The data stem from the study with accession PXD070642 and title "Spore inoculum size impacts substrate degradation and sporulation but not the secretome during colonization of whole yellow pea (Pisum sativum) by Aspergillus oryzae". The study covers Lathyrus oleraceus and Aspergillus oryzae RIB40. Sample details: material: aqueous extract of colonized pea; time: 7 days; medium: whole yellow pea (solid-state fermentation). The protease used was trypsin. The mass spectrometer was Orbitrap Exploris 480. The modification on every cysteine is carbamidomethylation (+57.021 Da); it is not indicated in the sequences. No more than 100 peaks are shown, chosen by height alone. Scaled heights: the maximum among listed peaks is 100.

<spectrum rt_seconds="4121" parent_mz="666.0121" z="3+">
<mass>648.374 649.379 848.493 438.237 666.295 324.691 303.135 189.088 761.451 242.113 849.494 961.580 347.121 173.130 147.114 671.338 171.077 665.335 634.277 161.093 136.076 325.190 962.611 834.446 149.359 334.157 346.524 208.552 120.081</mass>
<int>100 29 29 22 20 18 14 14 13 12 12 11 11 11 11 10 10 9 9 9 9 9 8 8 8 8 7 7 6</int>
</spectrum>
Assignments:
147.114: y1
438.237: y3
648.374: y5
324.691: y5 2+
848.493: y7
961.580: y8
189.088: b2
171.077: b2-H2O
242.113: b3-H2O
671.338: b8-H2O
161.093: a2
347.121: internal SGSD
325.190: y5 2+ 13C
649.379: y5 13C
849.494: y7 13C
Candidate: TSAAASSISGSDLSIPITW(+3.99)K
Confidence: about even, 40%
Alternatives: something unlisted - about even, 60%
Precursor neutral mass: 1995.014 Da